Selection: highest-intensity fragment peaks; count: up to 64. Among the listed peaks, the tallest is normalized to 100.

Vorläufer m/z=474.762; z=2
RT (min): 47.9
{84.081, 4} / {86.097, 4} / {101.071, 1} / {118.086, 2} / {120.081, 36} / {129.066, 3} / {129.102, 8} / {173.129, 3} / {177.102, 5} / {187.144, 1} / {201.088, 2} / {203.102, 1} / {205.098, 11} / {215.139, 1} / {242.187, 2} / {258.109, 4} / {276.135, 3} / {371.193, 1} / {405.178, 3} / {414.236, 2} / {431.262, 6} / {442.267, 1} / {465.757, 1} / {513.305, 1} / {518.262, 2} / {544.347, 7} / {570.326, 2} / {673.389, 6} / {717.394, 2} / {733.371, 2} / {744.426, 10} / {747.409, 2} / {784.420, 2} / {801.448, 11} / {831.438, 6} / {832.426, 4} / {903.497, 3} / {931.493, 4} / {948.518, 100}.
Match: FGAEIKANV - high, 99%
Molecular formula: C43H69N11O13
Theoretical neutral mass: 947.5076 Da
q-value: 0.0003
Taxon: Homo sapiens
Observed mass: 947.509 Da
Stretches of unproven order: K6-A7
Fragment ions: immonium K-17 = 84.081 | immonium L/I = 86.097 | int(GA-28) = 101.071 | y1 = 118.086 | immonium F = 120.081 | int(GA) = 129.066 | a2 = 177.102 | int(AE) = 201.088 | b2 = 205.098 | int(IK) = 242.187 | int(GAE) = 258.109 | b3 = 276.135 | int(GAEI) = 371.193 | b4 = 405.178 | y4-17 = 414.236 | y4 = 431.262 | int(AEIK) = 442.267 | p-18^2 = 465.757 | b5 = 518.262 | y5 = 544.347 | y6 = 673.389 | b7 = 717.394 | y7 = 744.426 | y8-17 = 784.420 | y8 = 801.448 | b8 = 831.438 | p = 948.518

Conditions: The sample was taken from Homo sapiens. Experimental condition: run type: fraction series; strain: SK-N-MC expressing HLA-A*02:01; material: cells; health: Ewing sarcoma; treatment: untreated; extract: HLA class I peptides (bb7.2 immunoprecipitation); fraction: 7. Protease: none. Source instrument: Orbitrap Fusion.